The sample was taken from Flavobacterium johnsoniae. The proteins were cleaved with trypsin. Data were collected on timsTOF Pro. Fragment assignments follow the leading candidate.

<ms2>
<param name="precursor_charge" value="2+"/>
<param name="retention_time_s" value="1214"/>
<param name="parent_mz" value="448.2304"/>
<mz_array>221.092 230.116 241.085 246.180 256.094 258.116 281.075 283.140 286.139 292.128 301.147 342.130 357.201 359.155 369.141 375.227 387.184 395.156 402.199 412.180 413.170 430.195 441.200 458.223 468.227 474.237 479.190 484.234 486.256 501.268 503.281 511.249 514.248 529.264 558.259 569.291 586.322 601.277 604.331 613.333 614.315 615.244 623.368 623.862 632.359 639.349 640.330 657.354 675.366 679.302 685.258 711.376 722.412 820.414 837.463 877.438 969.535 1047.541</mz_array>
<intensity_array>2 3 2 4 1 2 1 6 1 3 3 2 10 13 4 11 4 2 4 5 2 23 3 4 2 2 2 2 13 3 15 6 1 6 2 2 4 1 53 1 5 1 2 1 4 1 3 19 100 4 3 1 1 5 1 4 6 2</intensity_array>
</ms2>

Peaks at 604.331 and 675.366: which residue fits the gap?
Spacing 71.035 -> alanine (A), residue mass 71.037.

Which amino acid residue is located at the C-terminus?
That is lysine (K).

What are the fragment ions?
y2+: 246.180
y3+: 375.227
y4+: 503.281
y5+: 604.331
y6+: 675.366
b2+: 221.092
b3+: 292.128
y4-NH3+: 486.256
y5-H2O+: 586.322
y6-H2O+: 657.354
y7-H2O+: 820.414
internal TQE: 359.155
internal ATQE: 430.195
internal TQEV: 458.223

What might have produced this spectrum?
GYATQEVK (0.99)

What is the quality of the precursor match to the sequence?
Referenced to the computed m/z of 448.2296, the error is +1.7 ppm.